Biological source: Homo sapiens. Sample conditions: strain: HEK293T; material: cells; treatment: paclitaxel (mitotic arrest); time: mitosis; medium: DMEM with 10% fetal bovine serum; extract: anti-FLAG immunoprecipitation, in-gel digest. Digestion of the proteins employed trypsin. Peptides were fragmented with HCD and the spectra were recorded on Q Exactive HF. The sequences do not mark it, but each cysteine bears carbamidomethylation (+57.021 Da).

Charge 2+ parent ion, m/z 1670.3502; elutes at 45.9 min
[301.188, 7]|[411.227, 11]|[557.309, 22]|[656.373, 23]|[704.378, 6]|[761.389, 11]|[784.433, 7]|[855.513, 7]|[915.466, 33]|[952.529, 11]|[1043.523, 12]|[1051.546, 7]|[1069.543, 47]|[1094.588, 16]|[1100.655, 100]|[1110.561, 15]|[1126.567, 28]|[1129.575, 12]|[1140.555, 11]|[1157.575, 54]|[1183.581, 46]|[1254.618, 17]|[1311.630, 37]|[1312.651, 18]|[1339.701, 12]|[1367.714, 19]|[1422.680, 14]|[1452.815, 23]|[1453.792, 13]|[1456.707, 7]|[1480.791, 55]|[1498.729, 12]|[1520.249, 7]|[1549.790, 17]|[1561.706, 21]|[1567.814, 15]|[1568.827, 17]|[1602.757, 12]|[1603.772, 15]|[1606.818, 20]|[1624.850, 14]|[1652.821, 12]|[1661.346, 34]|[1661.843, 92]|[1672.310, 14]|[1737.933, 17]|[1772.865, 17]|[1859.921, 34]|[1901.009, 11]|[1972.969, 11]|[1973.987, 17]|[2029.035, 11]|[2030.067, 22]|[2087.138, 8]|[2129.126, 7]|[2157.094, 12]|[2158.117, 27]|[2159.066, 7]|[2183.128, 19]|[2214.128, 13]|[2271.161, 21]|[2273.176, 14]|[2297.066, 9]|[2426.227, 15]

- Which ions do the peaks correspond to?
  y3	301.19
y6	557.31
y7	704.38
y8	761.39
y10	915.47
y12	1069.54
y13	1126.57
y14	1183.58
y16	1311.63
y18	1602.76
y20	1772.87
y21	1859.92
y22	1972.97
y24	2183.13
b5	656.37
b6	784.43
b8	1043.52
b9	1157.58
b10	1254.62
b11	1367.71
b12	1480.79
b13	1567.81
b14	1624.85
b15	1737.93
b16	1901.01
b17	2029.04
b19	2157.09
b20	2214.13
b21	2271.16
b30 2+	1520.25
y17-NH3	1422.68
b9-NH3	1140.56
b13-H2O	1549.79
b14-H2O	1606.82
a9	1129.58
a19	2129.13
prec-H2O 2+	1661.35
prec-NH3 2+	1661.84
b13 isotope	1568.83
y18 isotope	1603.77
y22 isotope	1973.99

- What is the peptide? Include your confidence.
  1) RKELEQVCNPIISGLYQGAGGPGPGGFGAQGPK - 0.99

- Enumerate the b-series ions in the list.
  b5, b6, b8, b9, b10, b11, b12, b13, b14, b15, b16, b17, b19, b20, b21 and b30.

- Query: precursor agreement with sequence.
  Computed m/z 1670.3488, giving +0.9 ppm error.

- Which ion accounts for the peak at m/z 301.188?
  The ion observed at m/z 301.188 is y3. It represents the last 3 residues (GPK), charge 1+.